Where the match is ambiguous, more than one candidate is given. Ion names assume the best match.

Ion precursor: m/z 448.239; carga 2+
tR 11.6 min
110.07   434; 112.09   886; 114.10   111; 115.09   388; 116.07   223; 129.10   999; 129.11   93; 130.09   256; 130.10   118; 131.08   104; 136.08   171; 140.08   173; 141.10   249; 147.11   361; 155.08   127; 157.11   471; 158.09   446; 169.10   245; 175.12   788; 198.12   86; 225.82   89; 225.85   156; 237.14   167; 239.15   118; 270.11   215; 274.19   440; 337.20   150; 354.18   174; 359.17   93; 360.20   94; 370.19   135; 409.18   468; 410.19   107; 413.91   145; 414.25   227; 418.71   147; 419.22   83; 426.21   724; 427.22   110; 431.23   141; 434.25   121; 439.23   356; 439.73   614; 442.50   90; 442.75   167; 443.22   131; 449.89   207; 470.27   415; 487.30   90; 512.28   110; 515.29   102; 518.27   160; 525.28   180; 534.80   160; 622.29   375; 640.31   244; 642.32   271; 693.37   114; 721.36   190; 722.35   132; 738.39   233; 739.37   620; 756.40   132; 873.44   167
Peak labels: imm. R-NH3 (112.09), a1 (129.11), int PG (155.08), y1-H2O (157.11), y1-NH3 (158.09), y1 (175.12), b2-NH3 (237.14), int PGD (270.11), y2 (274.19), y3-NH3 (354.18), y7 2+ (370.19), b4-NH3 (409.18), b4 (426.21), precursor-H2O 2+ (439.23), precursor-NH3 2+ (439.73), y4 (470.27), b5 (525.28), b6 (622.29), y6 (642.32), a7 (693.37), b7 (721.36), y7-NH3 (722.35), y7 (739.37)
Assignment: RPGDVN[Ammonia-loss]VR
Probability: 0.75
Alternative assignments: anything else, probability 0.25
Precursor neutral mass: 894.463 Da

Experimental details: organism=Homo sapiens. Sample conditions: strain: Expi293F; material: purified recombinant PBAF complex bound to acetylated nucleosome; treatment: DSS cross-linking with ADP-BeF3. Proteins were cut into peptides with trypsin. Acquisition details: instrument Q Exactive, fragmentation HCD.